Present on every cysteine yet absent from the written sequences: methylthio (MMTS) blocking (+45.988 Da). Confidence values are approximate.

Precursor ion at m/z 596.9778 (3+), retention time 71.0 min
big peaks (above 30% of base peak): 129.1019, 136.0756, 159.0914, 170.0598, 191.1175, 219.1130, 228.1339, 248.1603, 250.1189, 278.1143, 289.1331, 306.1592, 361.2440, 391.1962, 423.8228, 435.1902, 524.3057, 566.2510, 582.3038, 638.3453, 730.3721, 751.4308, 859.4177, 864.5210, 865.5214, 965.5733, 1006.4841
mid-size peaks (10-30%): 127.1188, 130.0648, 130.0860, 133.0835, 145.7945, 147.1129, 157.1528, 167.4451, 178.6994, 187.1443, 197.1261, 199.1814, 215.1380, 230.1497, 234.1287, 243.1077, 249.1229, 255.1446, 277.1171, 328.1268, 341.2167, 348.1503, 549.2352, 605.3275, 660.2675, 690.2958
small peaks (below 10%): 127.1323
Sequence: FATDNQFTLLNYITK
Confidence: secure, 99%
Modifications: none
Calculated mass: 1787.9094 Da
Error: +1.2 ppm
Matched intensity: 43%
Cleavages seen: 11 of 14
Source protein: LOW QUALITY PROTEIN: apolipophorins-like (LOC103505251, A0A3Q0IJI9)
Residues: 1177-1191
Neutral mass: 1787.912 Da
Order not shown by the fragments: F1-A2, T3-D4, Q6-F7
Peak annotations:
ion	m/z
y1-H2O	129.1019
y1-NH3	130.0860
immonium Y	136.0756
y1	147.1129
a2	191.1175
b2	219.1130
y2-H2O	230.1497
y2	248.1603
LLN internal	341.2167
y3	361.2440
LNY internal	391.1962
b4	435.1902
y4	524.3057
b5	549.2352
y5	638.3453
b6-NH3	660.2675
y6	751.4308
y7	864.5210
y8	965.5733

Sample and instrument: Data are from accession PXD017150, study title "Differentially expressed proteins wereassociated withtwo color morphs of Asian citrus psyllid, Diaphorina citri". Sample source (organism): Diaphorina citri. Enzymatic digestion was performed using trypsin. The measurements were made on Q Exactive.